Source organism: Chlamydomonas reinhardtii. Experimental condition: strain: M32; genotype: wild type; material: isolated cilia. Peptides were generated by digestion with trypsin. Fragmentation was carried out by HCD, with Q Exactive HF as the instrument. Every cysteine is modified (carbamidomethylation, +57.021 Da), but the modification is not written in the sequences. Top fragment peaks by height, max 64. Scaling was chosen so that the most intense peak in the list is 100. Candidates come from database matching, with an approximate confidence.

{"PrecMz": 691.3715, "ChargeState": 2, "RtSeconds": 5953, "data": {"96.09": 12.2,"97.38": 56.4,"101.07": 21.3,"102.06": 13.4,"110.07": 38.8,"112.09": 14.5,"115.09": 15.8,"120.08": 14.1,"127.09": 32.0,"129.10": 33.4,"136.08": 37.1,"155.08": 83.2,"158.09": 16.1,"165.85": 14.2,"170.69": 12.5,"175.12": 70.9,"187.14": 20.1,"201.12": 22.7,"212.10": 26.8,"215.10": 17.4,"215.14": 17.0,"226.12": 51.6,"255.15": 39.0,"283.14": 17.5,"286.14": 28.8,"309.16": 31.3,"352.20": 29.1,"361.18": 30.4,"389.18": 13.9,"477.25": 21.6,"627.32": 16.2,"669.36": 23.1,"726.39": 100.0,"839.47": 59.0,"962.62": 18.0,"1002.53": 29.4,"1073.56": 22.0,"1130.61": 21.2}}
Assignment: PGPGAYLGPGSGPVR
Posterior probability: 0.99
Also possible: -
Molecular formula: C62H96N18O18 | Calculated mass: 1380.7150 Da | Mass error: +9.7 ppm | Intensity explained: 57% | Bonds covered: 8 of 14 | Source protein: Uncharacterized protein (CHLRE_09g415650v5, A0A2K3DFZ1) | Position in protein: 590-604 | Neutral mass: 1380.728 Da
Interpreted peaks: 112.09 -> immonium R-NH3 | 127.09 -> a2 | 136.08 -> immonium Y | 155.08 -> b2 | 158.09 -> y1-NH3 | 175.12 -> y1 | 212.10 -> int GPG | 226.12 -> int PGA | 283.14 -> int GPGA | 309.16 -> b4 | 389.18 -> int PGAY | 669.36 -> y7 | 726.39 -> y8 | 839.47 -> y9 | 1002.53 -> y10 | 1073.56 -> y11 | 1130.61 -> y12